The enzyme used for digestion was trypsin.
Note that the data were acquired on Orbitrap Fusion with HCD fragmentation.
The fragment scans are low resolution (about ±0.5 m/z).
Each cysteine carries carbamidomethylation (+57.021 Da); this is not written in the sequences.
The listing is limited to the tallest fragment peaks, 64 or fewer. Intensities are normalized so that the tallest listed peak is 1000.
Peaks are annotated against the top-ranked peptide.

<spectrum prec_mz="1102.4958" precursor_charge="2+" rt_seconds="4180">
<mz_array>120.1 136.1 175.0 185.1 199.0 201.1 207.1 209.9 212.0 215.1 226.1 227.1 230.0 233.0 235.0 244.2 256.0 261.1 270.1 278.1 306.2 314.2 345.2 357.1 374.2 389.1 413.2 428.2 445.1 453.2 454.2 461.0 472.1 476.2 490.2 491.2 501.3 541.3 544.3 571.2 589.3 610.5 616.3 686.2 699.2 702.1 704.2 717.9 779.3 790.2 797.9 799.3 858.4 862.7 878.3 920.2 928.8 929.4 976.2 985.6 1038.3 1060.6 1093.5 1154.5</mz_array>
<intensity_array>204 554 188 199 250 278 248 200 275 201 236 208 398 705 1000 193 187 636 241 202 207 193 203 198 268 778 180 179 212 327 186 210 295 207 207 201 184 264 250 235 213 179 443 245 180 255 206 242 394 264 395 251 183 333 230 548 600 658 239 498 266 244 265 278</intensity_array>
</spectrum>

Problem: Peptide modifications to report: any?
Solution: Modifications to report: none.

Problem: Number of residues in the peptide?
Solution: Peptide length = 17 residues.

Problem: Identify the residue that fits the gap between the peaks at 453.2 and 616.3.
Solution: Measured gap 163.1 versus residue mass 163.1: a match to tyrosine (Y).

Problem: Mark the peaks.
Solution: 120.1 = Imm-F; 175.0 = y1+; 207.1 = a2+; 235.0 = b2+; 306.2 = y2+; 445.1 = b4+; 453.2 = y3+; 616.3 = y4+; 779.3 = y5+; 878.3 = y6+; 929.4 = y14++; 985.6 = y15++; 1093.5 = precursor-H2O++

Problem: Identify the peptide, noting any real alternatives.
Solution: YALPYQTVDDCVYYFMR
Match confidence: 99%

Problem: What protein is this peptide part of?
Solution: Essential nuclear protein 1 (ENP1, P38333), residues 380 to 396.

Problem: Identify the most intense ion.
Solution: Peak m/z 235.0 -> b2+: the first 2 residues (YA), charge 1+.

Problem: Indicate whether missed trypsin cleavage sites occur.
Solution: No missed sites.

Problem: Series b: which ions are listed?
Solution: b2 and b4.